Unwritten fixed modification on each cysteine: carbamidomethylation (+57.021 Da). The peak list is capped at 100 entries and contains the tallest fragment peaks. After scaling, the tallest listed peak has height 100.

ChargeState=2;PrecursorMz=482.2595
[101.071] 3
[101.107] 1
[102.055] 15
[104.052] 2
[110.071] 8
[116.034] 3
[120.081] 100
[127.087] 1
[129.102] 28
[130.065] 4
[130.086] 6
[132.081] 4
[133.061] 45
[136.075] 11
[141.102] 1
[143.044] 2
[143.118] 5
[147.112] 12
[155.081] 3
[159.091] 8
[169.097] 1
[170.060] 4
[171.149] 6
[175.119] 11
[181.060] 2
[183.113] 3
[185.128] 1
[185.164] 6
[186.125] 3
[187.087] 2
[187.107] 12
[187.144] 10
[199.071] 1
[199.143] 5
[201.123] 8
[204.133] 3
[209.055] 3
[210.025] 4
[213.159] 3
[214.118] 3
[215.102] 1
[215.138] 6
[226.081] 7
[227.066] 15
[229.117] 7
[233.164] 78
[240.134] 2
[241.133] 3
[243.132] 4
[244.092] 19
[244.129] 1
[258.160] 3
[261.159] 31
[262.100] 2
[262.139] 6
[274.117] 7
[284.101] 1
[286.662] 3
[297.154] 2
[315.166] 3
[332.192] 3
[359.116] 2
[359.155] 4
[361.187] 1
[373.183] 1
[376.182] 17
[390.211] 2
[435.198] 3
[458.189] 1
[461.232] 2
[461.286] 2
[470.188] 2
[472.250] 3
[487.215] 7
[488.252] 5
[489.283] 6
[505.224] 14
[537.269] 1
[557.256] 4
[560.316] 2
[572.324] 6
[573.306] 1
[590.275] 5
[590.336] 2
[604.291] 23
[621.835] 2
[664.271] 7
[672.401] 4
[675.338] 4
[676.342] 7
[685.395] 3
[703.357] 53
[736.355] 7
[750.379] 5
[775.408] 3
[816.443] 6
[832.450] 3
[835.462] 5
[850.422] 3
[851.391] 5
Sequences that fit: {"LFIEEANK": "99%"}
Chemical formula: C44H70N10O14; Precursor mass error: -3.0 ppm; Matched intensity: 43%; Cleavages seen: 7 of 7; Protein's organism: Mus musculus; Residues the ladder does not order: none
Peak assignments: immonium K (101.107) | immonium E (102.055) | immonium F (120.081) | y1-18 (129.102) | y1-17 (130.086) | y1 (147.112) | a2 (233.164) | y2-17 (244.129) | b2 (261.159) | y3-17 (315.166) | y3 (332.192) | y4 (461.232) | y5 (590.275) | b6 (703.357) | y7 (850.422)

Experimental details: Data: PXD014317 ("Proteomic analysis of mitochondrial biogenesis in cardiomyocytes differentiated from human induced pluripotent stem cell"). Species listed for the study: Homo sapiens and Mus musculus. Sample details: material: iPSC-derived cardiomyocytes; time: day 13 of differentiation; extract: mitochondria-enriched protein extract. The peptides result from digestion with trypsin. Which instrument? Q Exactive.